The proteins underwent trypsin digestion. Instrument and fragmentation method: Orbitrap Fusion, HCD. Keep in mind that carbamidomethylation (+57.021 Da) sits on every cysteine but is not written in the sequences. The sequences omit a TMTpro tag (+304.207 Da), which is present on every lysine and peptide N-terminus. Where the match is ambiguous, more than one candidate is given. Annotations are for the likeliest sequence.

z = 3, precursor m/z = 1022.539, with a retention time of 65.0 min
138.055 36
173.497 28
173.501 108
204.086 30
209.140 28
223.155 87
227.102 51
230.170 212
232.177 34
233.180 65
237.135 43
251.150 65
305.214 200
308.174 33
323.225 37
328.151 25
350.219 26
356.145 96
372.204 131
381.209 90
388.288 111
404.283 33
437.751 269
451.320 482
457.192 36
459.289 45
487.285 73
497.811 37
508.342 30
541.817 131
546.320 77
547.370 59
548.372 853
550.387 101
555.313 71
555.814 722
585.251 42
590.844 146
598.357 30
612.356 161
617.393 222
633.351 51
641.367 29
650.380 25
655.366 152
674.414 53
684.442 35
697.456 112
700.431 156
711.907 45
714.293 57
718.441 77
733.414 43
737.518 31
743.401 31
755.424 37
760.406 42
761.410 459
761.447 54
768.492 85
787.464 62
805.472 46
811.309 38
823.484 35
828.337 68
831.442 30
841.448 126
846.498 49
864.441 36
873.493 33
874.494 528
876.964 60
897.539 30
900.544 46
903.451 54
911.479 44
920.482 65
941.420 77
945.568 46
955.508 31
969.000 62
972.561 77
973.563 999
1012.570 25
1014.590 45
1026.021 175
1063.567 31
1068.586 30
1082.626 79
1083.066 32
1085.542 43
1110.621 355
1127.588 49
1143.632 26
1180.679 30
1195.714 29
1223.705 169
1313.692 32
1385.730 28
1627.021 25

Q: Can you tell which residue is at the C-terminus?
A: K, that is, lysine.

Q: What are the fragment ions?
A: {"451.320": "y(1)", "550.387": "y(2)", "697.456": "y(3)", "768.492": "y(4)", "897.539": "y(5)", "1012.570": "y(6)", "1127.588": "y(7)", "1313.692": "y(9)", "737.518": "b(1)", "497.811": "b(3)(2+)", "1180.679": "b(5)", "590.844": "b(5)(2+)", "655.366": "b(6)(2+)", "711.907": "b(7)(2+)", "755.424": "b(8)(2+)", "841.448": "b(10)(2+)", "876.964": "b(11)(2+)", "920.482": "b(12)(2+)", "911.479": "b(12)-H2O(2+)", "305.214": "tag ion"}

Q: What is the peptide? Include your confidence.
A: KQEADELSGDASVDDEAFVK
Confidence: firm, 99%

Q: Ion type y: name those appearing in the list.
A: y1, y2, y3, y4, y5, y6, y7 and y9.

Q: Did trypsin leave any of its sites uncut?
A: Missed cleavages: 1; C-terminal to K1.

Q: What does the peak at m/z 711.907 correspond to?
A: Ion b(7)(2+) is the peak at m/z 711.907: the first 7 residues (KQEADEL), charge 2+.

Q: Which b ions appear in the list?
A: b1, b3, b5, b6, b7, b8, b10, b11 and b12.